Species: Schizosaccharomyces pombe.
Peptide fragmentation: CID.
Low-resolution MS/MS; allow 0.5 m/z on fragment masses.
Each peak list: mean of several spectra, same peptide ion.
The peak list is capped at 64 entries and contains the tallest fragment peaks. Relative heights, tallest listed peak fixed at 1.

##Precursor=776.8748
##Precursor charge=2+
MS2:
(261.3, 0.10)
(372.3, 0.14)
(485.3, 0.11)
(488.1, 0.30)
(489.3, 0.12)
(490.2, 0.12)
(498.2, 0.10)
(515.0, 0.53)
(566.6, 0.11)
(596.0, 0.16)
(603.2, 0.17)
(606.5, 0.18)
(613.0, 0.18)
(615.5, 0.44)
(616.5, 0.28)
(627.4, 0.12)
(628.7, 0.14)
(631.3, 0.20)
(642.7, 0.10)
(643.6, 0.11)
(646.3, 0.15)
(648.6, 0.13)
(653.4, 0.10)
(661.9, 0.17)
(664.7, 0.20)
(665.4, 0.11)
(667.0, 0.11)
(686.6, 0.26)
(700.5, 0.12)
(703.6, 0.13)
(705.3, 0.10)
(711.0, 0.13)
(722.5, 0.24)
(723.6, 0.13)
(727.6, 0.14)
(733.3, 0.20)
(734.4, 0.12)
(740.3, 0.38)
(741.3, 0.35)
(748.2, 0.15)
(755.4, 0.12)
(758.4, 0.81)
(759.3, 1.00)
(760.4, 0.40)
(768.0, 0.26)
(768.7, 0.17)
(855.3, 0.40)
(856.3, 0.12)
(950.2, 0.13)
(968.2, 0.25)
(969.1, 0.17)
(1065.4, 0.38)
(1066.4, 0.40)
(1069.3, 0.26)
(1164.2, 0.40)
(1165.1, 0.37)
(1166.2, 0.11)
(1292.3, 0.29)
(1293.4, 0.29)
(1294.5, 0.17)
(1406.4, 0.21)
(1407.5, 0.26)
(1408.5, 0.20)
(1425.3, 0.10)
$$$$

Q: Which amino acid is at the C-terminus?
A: Lysine (K).

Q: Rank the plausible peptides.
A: Q(-17.03)IVC(+57.02)TLDHDVQNK (confidence 99%)

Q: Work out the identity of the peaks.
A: y4 488.1, y4 isotope 489.3, y5 603.2, y10^2+ 615.5, y11^2+ 664.7, y6 740.3, precursor-H2O^2+ 768.0, y7 855.3, y7 isotope 856.3, b8 950.2, y8 968.2, y8 isotope 969.1, b9 1065.4, y9 1069.3, b10 1164.2, b11 1292.3, b11 isotope 1293.4, b12 1406.4